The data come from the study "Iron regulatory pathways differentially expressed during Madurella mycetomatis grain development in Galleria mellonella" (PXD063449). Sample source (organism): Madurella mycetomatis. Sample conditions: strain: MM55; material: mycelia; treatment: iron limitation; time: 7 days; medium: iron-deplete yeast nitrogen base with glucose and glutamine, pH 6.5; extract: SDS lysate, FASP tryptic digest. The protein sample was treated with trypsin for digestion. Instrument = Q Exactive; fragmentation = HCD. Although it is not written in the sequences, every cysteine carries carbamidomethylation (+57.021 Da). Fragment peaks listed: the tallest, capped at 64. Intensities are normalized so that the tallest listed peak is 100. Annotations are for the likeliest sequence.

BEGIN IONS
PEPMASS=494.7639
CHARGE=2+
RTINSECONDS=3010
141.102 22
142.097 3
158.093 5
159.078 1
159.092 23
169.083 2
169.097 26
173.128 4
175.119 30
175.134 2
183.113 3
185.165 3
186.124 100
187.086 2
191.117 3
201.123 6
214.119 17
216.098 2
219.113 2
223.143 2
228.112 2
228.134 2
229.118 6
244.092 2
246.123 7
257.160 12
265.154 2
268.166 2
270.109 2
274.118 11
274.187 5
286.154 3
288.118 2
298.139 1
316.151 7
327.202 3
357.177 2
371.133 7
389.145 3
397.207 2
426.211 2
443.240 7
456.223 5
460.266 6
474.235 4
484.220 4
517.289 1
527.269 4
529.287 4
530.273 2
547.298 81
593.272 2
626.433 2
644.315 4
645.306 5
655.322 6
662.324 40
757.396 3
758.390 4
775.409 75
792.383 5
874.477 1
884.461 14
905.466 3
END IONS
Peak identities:
158.093 → y1-NH3
159.092 → imm W
175.119 → y1
186.124 → a2
201.123 → internal-LD-CO
214.119 → b2
229.118 → internal-LD
246.123 → internal-SW-CO
257.160 → y2-NH3
274.118 → internal-SW
274.187 → y2
286.154 → internal-WV
298.139 → internal-LDS-H2O
316.151 → internal-LDS
327.202 → b3
371.133 → internal-DSW-H2O
389.145 → internal-DSW
443.240 → y3-NH3
460.266 → y3
529.287 → y4-H2O
530.273 → y4-NH3
547.298 → y4
644.315 → y5-H2O
662.324 → y5
757.396 → y6-H2O
775.409 → y6
874.477 → y7
Putative peptide: NVLDSWVR 99%
Chemical formula: C44H69N13O13
Monoisotopic mass: 987.5138 Da
Mass error: -0.5 ppm
Share of listed intensity explained: 75%
From protein: ATP synthase subunit 4 (MMYC01_209746, A0A175VRN0)
Species: Madurella mycetomatis
Measured neutral mass: 987.513 Da
Order not shown by the fragments: none